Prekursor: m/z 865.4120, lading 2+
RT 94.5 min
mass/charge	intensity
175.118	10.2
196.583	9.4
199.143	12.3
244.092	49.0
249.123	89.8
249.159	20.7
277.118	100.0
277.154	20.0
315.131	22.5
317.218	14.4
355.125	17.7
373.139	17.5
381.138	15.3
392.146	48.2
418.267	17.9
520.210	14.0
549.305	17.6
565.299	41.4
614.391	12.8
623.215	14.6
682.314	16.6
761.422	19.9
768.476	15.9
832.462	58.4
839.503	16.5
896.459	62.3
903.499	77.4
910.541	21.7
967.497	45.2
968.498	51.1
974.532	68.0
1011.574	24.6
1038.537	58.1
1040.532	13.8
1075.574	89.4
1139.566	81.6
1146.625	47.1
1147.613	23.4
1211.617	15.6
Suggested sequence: FEDQATAAAM[Oxidation]LM[Oxidation]TGIK
Conf.: 99%
Also possible: none close
PTMs: oxidation on M10 and oxidation on M12
Calculated monoisotopic mass: 1728.8063 Da
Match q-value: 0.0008
Protein match: ATP synthase subunit beta (atpD, Q6MGM7)
Residues: 122-137
Precursor neutral mass: 1728.809 Da
Residues the ladder does not order: F1-E2, A9-L11, G14-K16
Explained peaks:
317.218: y3
418.267: y4
565.299: y5
896.459: y8
967.497: y9
1038.537: y10
1139.566: y11
277.118: b2
392.146: b3
520.210: b4
614.391: y6-64
761.422: y7-64
832.462: y8-64
903.499: y9-64
974.532: y10-64
1146.625: y12-64
249.123: a2
244.092: int. DQ
315.131: int. DQA
355.125: int. EDQ-18
373.139: int. EDQ
968.498: y9 iso1

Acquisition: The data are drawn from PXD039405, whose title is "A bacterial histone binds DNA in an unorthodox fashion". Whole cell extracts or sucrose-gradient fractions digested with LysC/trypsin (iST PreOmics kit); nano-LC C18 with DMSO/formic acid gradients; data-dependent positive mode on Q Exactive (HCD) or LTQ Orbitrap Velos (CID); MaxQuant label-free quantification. Conditions of this sample: organism: Bdellovibrio bacteriovorus; material: cells; extract: whole cell extract; method: Q Exactive, HCD, 120 min gradient. Proteolytic enzyme: trypsin. MS2 fragmentation method: HCD.